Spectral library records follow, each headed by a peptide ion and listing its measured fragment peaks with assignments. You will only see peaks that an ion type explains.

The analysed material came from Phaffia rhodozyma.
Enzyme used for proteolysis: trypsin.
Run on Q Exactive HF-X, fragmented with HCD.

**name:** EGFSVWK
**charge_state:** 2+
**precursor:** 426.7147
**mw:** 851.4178
mass/charge int ion
666.362 3 y5
519.292 18 y4
432.260 8 y3
403.161 3 b4-H2O
333.192 30 y2
316.166 4 y2-NH3
316.129 4 b3-H2O
315.181 2 y2-H2O
306.145 3 a3
286.155 2 int(VW)
258.161 2 int(VW-CO)
235.108 8 int(FS)
217.097 5 int(FS-H2O)
207.113 22 int(FS-CO)
169.060 9 b2-H2O
159.092 8 immonium W
147.113 14 y1
130.087 8 y1-NH3
129.102 12 y1-H2O
120.081 100 immonium F
END
Confidence: high, 99%

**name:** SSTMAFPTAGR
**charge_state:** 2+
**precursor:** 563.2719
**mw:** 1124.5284
mass/charge int ion
951.469 9 y9
850.424 30 y8
719.382 82 y7
648.346 74 y6
501.277 100 y5
484.251 6 y5-NH3
483.265 5 y5-H2O
478.198 7 b5
460.184 6 b5-H2O
404.224 7 y4
304.132 11 int(TMA)
286.122 17 int(TMA-H2O)
276.119 14 b3
270.145 6 int(PTA)
258.108 38 b3-H2O
233.095 10 int(TM)
230.113 6 int(TAG)
212.103 5 int(TAG-H2O)
205.100 12 int(TM-CO)
203.084 7 int(MA)
189.087 7 int(ST)
175.119 13 y1
175.071 7 b2
171.076 10 int(ST-H2O)
147.076 9 a2
120.081 21 immonium F
END
Confidence: high, 99%

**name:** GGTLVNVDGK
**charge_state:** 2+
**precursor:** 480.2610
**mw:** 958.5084
mass/charge int ion
744.426 29 y7
631.340 100 y6
532.272 61 y5
515.245 6 y5-NH3
471.257 13 p-H2O(2+)
442.745 10 y9-H2O(2+)
428.213 5 int(VNVD)
418.229 13 y4
410.239 5 b5-H2O
329.145 5 int(NVD)
319.161 30 y3
311.171 19 b4-H2O
216.098 61 b3
215.139 10 int(TL)
214.118 15 int(VN)
204.134 49 y2
198.087 19 b3-H2O
197.128 11 int(TL-H2O)
188.103 6 a3
187.144 21 int(TL-CO)
186.123 15 y2-H2O
159.076 7 int(GT)
147.113 15 y1
130.086 6 y1-NH3
129.102 53 y1-H2O
115.051 5 b2
END
Confidence: high, 99%

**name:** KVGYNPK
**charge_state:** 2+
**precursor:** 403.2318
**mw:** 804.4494
mass/charge int ion
677.361 75 y6
660.334 3 y6-NH3
659.352 3 b6
578.293 87 y5
562.301 3 b5
561.266 2 y5-NH3
545.271 10 b5-NH3
521.271 4 y4
434.203 8 int(VGYN)
394.718 27 p-NH3(2+)
358.208 12 y3
341.181 9 y3-NH3
340.198 2 y3-H2O
335.133 4 int(GYN)
320.160 3 int(VGY)
278.113 3 int(YN)
244.165 61 y2
228.171 4 b2
226.155 15 y2-H2O
221.092 3 int(GY)
211.144 5 b2-NH3
210.160 5 b2-H2O
200.176 3 a2
193.097 2 int(GY-CO)
147.113 12 y1
136.076 11 immonium Y
130.086 4 y1-NH3
129.102 100 y1-H2O
END
Confidence: high, 99%

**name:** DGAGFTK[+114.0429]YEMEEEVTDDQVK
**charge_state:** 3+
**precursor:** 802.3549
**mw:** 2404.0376
mass/charge int ion
1322.572 12 y11
1191.540 14 y10
1083.474 18 b9
1062.492 26 y9
933.449 30 y8
804.409 56 y7
791.364 30 b7
705.341 100 y6
604.293 27 y5
489.267 26 y4
448.183 12 b5
301.114 16 b4
246.181 12 y2
244.092 34 b3
173.056 53 b2
147.113 25 y1
136.076 46 immonium Y
130.086 13 y1-NH3
129.102 49 y1-H2O
120.081 29 immonium F
END
Confidence: high, 99%